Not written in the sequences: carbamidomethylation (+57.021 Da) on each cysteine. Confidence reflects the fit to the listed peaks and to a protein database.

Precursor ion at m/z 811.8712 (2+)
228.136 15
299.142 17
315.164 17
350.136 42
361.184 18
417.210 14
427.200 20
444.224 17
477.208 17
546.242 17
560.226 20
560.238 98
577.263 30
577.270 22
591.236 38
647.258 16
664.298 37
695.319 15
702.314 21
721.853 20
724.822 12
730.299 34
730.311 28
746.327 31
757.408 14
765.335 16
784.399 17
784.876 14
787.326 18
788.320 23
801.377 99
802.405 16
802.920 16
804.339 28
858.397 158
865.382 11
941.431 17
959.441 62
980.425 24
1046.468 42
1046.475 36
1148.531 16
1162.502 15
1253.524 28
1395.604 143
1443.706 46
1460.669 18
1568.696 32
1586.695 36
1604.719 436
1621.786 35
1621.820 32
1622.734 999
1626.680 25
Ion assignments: 361.184 (y3), 591.236 (y5), 801.377 (y7), 858.397 (y8), 959.441 (y9), 1046.475 (y10), 1395.604 (y13), 228.136 (b2), 315.164 (b3), 577.263 (b5), 664.298 (b6), 765.335 (b7), 941.431 (y9-H2O), 444.224 (b4-H2O), 560.238 (b5-NH3), 647.258 (b6-NH3), 804.339 (b8-H2O), 1622.734 (precursor), 350.136 (internal SFD)
First choice: QVSFDSTGPLDDEGR, about even; else QVSFDSTGPIDDEGR, about even
Neutral mass: 1621.728 Da

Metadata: Digestion enzyme: trypsin. Measurements were performed with timsTOF HT as the instrument.